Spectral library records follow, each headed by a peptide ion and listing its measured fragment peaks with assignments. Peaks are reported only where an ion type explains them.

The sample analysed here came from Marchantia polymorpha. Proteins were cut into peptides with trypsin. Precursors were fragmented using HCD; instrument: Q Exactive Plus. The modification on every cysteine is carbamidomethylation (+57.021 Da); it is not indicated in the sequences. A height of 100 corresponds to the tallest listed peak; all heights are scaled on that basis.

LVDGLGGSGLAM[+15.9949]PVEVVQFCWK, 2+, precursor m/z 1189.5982
m/z 1291.65 I 100 "y10"
m/z 768.35 I 36 "y5"
m/z 867.42 I 28 "y6"
m/z 493.22 I 27 "y3"
m/z 640.29 I 26 "y4"
m/z 1438.68 I 24 "y11"
m/z 1509.70 I 20 "y12"
m/z 1095.52 I 19 "y8"
m/z 966.49 I 17 "y7"
m/z 286.14 I 15 "int DGL"
m/z 1087.54 I 14 "b12"
m/z 1157.60 I 11 "p-CH4SO++"
m/z 333.19 I 11 "y2"
m/z 385.21 I 10 "b4"
m/z 751.32 I 10 "y5-NH3"
m/z 940.50 I 10 "b11"
m/z 470.30 I 10 "a5"
m/z 185.16 I 10 "a2"
m/z 869.46 I 9 "b10"
m/z 756.39 I 8 "b9"
m/z 922.49 I 8 "b11-H2O"
m/z 1069.52 I 7 "b12-H2O"
m/z 851.45 I 7 "b10-H2O"
m/z 699.36 I 6 "b8"
m/z 1823.85 I 6 "y16"
m/z 498.29 I 6 "b5"
m/z 147.11 I 5 "y1"
m/z 456.24 I 5 "int EVVQ"
m/z 1816.89 I 5 "y17-CH4SO"
m/z 612.33 I 5 "b7"
m/z 213.16 I 5 "b2"
m/z 738.37 I 4 "b9-H2O"
m/z 524.31 I 4 "int PVEVV"
m/z 1181.08 I 4 "p-NH3++"
Probability: 99%